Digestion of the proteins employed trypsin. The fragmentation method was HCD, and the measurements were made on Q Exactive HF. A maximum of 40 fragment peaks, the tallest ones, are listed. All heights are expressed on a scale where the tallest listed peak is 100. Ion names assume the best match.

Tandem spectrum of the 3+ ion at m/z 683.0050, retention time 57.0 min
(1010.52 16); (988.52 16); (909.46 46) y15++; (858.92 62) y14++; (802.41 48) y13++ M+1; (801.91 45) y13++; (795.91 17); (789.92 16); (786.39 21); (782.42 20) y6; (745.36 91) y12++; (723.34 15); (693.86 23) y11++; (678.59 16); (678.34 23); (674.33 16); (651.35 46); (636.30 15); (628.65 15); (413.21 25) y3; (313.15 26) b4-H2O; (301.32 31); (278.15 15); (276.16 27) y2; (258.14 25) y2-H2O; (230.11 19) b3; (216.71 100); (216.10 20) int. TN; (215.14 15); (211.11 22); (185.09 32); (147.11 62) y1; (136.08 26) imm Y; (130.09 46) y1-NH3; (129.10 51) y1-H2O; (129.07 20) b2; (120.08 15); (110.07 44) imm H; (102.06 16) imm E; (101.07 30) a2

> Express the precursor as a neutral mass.
Neutral mass = 3 × (m/z − 1.00728) = 2045.993 Da.

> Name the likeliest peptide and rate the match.
GATTNICYNVLDRNVHEK
Confidence: 0.99
Next best: n/a

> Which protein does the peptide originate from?
Acetyl-coenzyme A synthetase, cytoplasmic (Acss2, Q9QXG4), residues 98 to 115 (shared; other genes: 2).

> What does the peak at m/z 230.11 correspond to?
m/z 230.11 is due to b3, that is, the first 3 residues (GAT), charge 1+.

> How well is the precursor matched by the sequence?
Since the calculated m/z is 683.0057, the error works out to -1.0 ppm.

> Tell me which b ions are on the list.
b2 and b3.